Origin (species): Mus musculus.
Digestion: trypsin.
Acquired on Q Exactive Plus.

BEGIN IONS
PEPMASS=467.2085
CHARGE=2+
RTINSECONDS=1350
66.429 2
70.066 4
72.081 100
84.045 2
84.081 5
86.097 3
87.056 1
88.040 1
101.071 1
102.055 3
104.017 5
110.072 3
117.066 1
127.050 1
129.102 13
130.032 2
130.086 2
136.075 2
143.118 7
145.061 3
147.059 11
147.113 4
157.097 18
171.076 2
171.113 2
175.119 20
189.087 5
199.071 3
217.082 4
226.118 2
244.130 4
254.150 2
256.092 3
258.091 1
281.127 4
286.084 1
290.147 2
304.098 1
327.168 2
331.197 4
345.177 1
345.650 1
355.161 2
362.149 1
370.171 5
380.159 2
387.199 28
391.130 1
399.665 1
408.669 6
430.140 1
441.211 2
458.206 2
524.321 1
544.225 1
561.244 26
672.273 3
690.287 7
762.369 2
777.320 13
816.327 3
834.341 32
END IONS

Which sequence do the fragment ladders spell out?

For the precursor at m/z 467.2085 in charge state 2+, the neutral mass is 932.402 Da.

Take water plus a proton (19.018) as the start and read the y series from the C-terminus:
y1 175.119: +156.101 = R
y2 290.147: +115.028 = D
y3 387.199: +97.052 = P
y 561.244: +174.045 = possibly S + S
y 690.287: +129.043 = E
y 777.320: +87.033 = S
y 834.341: +57.021 = G
The whole peptide (MH+) lies 99.07 above the last y ion, matching V

The b series goes from the N-terminus, and its starting value is a proton (1.007):
b 157.097: +156.090 = a gap (could be R, or G + V, in either order)
b 244.130: +87.033 = S

From these steps alone: VGSE(174.045 Da)PDR.

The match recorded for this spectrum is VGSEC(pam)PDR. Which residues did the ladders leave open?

- C(pam): calculated 174.046, observed 174.045
Whole peptide: calculated 932.402 Da, measured 932.402.

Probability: 90%
Matched peaks: [(70.066, "P immonium"), (72.081, "V immonium"), (84.045, "E-H2O immonium"), (88.040, "D immonium"), (102.055, "E immonium"), (117.066, "int. GS-CO"), (127.050, "int. GS-H2O"), (129.102, "a2"), (145.061, "int. GS"), (157.097, "b2"), (175.119, "y1"), (189.087, "int. SE-CO"), (199.071, "int. SE-H2O"), (217.082, "int. SE"), (226.118, "b3-H2O"), (244.130, "b3"), (281.127, "y4(2+)"), (286.084, "int. EC(pam)-H2O"), (290.147, "y2"), (304.098, "int. EC(pam)"), (345.650, "y5(2+)"), (355.161, "b4-H2O"), (370.171, "y3-NH3"), (380.159, "y6-H2O(2+)"), (387.199, "y3"), (391.130, "int. SEC(pam)"), (408.669, "y7-H2O(2+)"), (458.206, "precursor-H2O(2+)"), (561.244, "y4"), (672.273, "y5-H2O"), (690.287, "y5"), (777.320, "y6"), (816.327, "y7-H2O"), (834.341, "y7")]